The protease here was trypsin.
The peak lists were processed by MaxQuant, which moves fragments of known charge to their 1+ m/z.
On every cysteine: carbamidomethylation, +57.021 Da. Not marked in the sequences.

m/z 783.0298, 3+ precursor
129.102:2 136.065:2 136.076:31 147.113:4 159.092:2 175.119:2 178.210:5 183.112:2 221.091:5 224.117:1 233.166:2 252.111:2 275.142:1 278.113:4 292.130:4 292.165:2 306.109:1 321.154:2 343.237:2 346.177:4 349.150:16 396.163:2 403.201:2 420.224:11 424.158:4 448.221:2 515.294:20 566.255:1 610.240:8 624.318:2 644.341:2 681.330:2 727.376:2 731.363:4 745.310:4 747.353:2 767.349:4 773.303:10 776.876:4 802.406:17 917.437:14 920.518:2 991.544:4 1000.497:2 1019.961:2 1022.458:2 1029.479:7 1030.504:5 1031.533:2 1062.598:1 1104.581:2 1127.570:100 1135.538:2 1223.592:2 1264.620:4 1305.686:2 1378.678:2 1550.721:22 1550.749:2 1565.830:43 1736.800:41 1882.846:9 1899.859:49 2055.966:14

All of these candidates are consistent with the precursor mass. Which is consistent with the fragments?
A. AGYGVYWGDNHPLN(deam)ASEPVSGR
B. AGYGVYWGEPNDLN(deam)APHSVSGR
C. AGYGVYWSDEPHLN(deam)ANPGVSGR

A, AGYGVYWGDNHPLN(deam)ASEPVSGR.

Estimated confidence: very high
Fragment ions: 136.076 (Y immonium); 159.092 (W immonium); 175.119 (y1); 221.091 (internal-GY); 252.111 (internal-NH); 278.113 (internal-GYG); 292.130 (b3); 321.154 (a4); 349.150 (b4); 420.224 (a5); 424.158 (internal-GDNH); 448.221 (b5); 515.294 (y5); 644.341 (y6); 681.330 (y13-NH3++); 731.363 (y7); 747.353 (y14++); 767.349 (y15-NH3++); 802.406 (y8); 917.437 (y9); 1019.961 (y19-NH3++); 1030.504 (y10); 1127.570 (y11); 1264.620 (y12); 1378.678 (y13); 1550.721 (y15); 1736.800 (y16); 1882.846 (y17-NH3); 1899.859 (y17); 2055.966 (y19)